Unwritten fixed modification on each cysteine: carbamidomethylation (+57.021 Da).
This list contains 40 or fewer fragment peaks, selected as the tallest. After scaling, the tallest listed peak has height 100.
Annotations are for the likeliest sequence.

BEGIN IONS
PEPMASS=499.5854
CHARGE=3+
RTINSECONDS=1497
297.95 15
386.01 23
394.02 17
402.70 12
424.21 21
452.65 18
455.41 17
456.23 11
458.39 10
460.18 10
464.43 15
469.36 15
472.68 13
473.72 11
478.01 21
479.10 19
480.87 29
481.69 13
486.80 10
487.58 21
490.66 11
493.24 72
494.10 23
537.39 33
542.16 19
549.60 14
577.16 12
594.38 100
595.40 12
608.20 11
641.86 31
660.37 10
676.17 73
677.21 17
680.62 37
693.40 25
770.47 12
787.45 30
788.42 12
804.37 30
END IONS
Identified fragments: 297.95 (b7^2+); 424.21 (b5); 480.87 (y8^2+); 537.39 (y9^2+ or b6); 594.38 (b7); 595.40 (b7 M+1); 676.17 (b13^2+ or y5); 680.62 (y13^2+); 693.40 (b8); 804.37 (y6)
Possible sequences:
1) HGGTAIGVQNFMHK (very strong)
PTMs: none
Molecular formula: C65H101N21O18S
Mass error: -0.7 ppm
Bond coverage: 5 of 13
Observed mass: 1495.734 Da

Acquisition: Sample species: Eubacterium limosum. Conditions of this sample: strain: ATCC 8486; genome: CP019962.1; material: cells; treatment: gamma-butyrobetaine as growth substrate; dose: 50 mM; medium: defined anaerobic low salt medium. Digestion of the proteins employed trypsin. These spectra were measured on Orbitrap Fusion. Fragments were measured at unit resolution, so match them within 0.5 m/z.